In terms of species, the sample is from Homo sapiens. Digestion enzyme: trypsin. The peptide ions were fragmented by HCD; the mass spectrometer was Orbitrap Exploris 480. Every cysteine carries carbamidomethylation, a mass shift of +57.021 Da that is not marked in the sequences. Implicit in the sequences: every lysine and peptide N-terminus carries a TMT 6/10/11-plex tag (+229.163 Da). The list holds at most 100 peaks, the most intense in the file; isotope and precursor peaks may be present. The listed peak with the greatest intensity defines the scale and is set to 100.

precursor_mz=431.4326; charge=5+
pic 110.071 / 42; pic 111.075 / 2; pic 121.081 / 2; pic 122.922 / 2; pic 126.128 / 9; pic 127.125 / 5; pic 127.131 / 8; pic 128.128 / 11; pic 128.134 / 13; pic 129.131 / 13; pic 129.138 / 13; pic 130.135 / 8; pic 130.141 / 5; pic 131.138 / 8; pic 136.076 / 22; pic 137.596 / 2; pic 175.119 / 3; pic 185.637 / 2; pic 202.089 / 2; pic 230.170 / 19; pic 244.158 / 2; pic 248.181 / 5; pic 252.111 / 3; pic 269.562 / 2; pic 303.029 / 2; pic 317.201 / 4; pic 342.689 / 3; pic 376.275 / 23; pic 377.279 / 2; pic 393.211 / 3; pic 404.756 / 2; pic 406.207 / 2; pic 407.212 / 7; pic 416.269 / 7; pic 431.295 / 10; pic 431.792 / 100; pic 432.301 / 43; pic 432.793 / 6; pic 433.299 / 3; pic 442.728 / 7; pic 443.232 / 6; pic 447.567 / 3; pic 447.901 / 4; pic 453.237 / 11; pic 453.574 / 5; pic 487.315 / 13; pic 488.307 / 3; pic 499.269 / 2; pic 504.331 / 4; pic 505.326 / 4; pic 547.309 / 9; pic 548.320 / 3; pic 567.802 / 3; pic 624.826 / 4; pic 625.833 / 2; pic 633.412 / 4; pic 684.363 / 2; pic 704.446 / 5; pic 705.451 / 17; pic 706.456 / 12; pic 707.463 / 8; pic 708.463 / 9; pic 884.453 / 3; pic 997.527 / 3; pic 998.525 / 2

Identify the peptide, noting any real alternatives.
SVMHEALHNHYTQK
Reliability: almost certain

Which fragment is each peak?
110.071 (imm. H), 111.075 (imm. H isotope), 126.128 (reporter ion), 127.125 (reporter ion), 127.131 (reporter ion), 128.128 (reporter ion), 128.134 (reporter ion), 129.131 (reporter ion), 129.138 (reporter ion), 130.135 (reporter ion), 130.141 (reporter ion), 131.138 (reporter ion), 136.076 (imm. Y), 230.170 (cleaved tag), 244.158 (y_2-NH3 2+), 252.111 (internal-HN), 317.201 (b_1), 342.689 (b_4 2+), 376.275 (y_1), 377.279 (y_1 isotope), 407.212 (b_5 2+), 416.269 (b_2), 442.728 (b_6 2+), 443.232 (b_6 2+ isotope), 487.315 (y_2-NH3), 499.269 (b_7 2+), 504.331 (y_2), 547.309 (b_3), 567.802 (b_8 2+), 624.826 (b_9 2+), 684.363 (b_4), 884.453 (b_6), 997.527 (b_7), 998.525 (b_7 isotope)

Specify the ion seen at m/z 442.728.
You are looking at b_6 2+ at m/z 442.728, which corresponds to the first 6 residues (SVMHEA), charge 2+.

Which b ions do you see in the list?
b1, b2, b3, b4, b5, b6, b7, b8 and b9.

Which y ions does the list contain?
y1 and y2.

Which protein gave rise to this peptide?
Immunoglobulin gamma-1 heavy chain (P0DOX5), residues 428 to 441 (shared; other genes: 3).